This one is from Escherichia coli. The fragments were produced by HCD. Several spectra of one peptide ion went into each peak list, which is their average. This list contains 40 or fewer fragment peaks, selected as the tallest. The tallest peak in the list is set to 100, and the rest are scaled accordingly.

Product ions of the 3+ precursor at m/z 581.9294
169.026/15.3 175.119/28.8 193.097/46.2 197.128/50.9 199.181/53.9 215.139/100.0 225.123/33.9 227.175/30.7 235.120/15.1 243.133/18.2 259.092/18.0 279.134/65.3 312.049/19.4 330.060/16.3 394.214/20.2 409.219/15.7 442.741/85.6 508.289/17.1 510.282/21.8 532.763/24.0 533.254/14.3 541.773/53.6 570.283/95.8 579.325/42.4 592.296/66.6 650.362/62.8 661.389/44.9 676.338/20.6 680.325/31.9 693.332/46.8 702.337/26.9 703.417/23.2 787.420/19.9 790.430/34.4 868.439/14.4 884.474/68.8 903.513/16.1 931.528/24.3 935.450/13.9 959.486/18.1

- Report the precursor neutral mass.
  It is 1742.766 Da, since (m/z − 1.00728) × 3 gives that value.

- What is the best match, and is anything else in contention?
  ELGYTS[+79.9663]EPHAAVAYR (prob. 0.90); ELGYT[+79.9663]SEPHAAVAYR (prob. 0.10)
Same sequence; the site is what is uncertain.

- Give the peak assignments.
  * 215.139 = a2
* 442.741 = y8^2+
* 884.474 = y8
* 592.296 = y11-H3PO4^2+
* 650.362 = y6
* 541.773 = y10-H3PO4^2+
* 579.325 = y5
* 225.123 = b2-H2O
* 175.119 = y1
* 702.337 = y13-H3PO4^2+
* 394.214 = y7^2+
* 787.420 = y7
* 243.133 = b2
* 508.289 = y4
* 409.219 = y3
* 235.120 = PH internal

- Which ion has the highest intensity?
  m/z 215.139 represents a2, namely the first 2 residues (EL), charge 1+, minus CO.

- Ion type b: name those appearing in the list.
  b2.

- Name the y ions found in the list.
  y1, y3, y4, y5, y6, y7 and y8.